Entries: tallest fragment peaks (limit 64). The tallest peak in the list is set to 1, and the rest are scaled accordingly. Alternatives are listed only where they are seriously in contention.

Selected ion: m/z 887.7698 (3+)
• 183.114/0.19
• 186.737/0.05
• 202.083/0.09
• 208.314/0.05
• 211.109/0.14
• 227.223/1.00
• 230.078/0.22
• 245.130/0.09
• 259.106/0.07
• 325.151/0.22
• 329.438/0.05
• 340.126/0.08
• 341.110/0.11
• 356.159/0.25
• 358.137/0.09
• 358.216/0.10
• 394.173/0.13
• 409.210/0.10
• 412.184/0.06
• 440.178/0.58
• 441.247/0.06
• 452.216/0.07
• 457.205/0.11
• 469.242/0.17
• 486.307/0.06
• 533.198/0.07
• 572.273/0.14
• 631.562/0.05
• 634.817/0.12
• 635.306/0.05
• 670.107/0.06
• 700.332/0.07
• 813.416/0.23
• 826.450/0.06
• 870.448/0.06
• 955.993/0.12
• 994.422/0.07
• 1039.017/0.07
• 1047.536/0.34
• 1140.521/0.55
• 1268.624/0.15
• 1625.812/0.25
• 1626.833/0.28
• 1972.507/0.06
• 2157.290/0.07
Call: (pyro)-QVNDQPSGNLPFLKPDDIQYFDK (0.99)
Chemical formula: C121H177N29O39
Calculated monoisotopic mass: 2660.2758 Da
Error: +4.4 ppm
Bond coverage: 11 of 22
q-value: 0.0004
From protein: Splicing factor 3B subunit 1 (sf3b1, F1QQZ1)
Protein's organism: Danio rerio
Peak annotations:
• 183.114/0.19 a2
• 186.737/0.05 ?
• 202.083/0.09 internal ND-CO
• 208.314/0.05 ?
• 211.109/0.14 b2
• 227.223/1.00 ?
• 230.078/0.22 internal ND
• 245.130/0.09 internal PF
• 259.106/0.07 internal SGN
• 325.151/0.22 b3
• 329.438/0.05 ?
• 340.126/0.08 ?
• 341.110/0.11 ?
• 356.159/0.25 internal PSGN
• 358.137/0.09 internal NDQ
• 358.216/0.10 internal LPF
• 394.173/0.13 ?
• 409.210/0.10 y3
• 412.184/0.06 a4
• 440.178/0.58 b4
• 441.247/0.06 ?
• 452.216/0.07 ?
• 457.205/0.11 internal VNDQ
• 469.242/0.17 internal PSGNL
• 486.307/0.06 internal PFLK
• 533.198/0.07 ?
• 572.273/0.14 y4
• 631.562/0.05 ?
• 634.817/0.12 y10++
• 635.306/0.05 ?
• 670.107/0.06 ?
• 700.332/0.07 y5
• 813.416/0.23 y6
• 826.450/0.06 ?
• 870.448/0.06 ?
• 955.993/0.12 ?
• 994.422/0.07 ?
• 1039.017/0.07 y18-NH3++
• 1047.536/0.34 y18++
• 1140.521/0.55 y9
• 1268.624/0.15 y10
• 1625.812/0.25 y13
• 1626.833/0.28 ?
• 1972.507/0.06 ?
• 2157.290/0.07 ?

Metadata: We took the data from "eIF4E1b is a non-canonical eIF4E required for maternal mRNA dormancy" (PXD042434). Organism of origin: Danio rerio. Digestion protease: trypsin. How were the ions fragmented? By HCD.